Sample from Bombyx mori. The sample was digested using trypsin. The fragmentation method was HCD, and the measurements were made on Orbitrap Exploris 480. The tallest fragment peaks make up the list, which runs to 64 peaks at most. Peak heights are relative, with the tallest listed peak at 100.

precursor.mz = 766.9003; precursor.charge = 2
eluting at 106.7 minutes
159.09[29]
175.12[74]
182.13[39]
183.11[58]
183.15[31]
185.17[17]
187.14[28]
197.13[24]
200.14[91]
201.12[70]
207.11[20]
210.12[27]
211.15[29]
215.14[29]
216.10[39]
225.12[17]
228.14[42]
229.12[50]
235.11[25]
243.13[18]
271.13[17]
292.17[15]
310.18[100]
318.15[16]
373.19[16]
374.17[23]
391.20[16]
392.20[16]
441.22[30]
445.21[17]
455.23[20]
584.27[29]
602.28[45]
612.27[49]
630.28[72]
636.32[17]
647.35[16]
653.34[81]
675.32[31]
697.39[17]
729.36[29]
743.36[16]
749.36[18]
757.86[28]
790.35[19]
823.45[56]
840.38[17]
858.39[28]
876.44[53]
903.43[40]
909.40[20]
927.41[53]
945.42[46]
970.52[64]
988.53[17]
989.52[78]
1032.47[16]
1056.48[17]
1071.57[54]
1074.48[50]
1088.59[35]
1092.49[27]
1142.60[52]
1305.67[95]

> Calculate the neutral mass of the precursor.
In daltons, 1531.786, from (m/z − 1.00728) × 2.

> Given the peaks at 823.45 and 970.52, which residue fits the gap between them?
Observed 147.07, residue mass 147.07, matched to phenylalanine (F).

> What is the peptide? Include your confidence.
QVYATFGIPFYAR
Match confidence: 0.99

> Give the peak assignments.
1305.67 → y11
200.14 → a2
653.34 → y5
175.12 → y1
970.52 → y8
823.45 → y7
1071.57 → y9
1142.60 → y10
228.14 → b2
210.12 → b2-H2O
374.17 → b3-NH3
749.36 → b7-H2O
445.21 → b4-NH3
636.32 → y5-NH3
392.20 → y3-NH3
391.20 → b3
373.19 → b3-H2O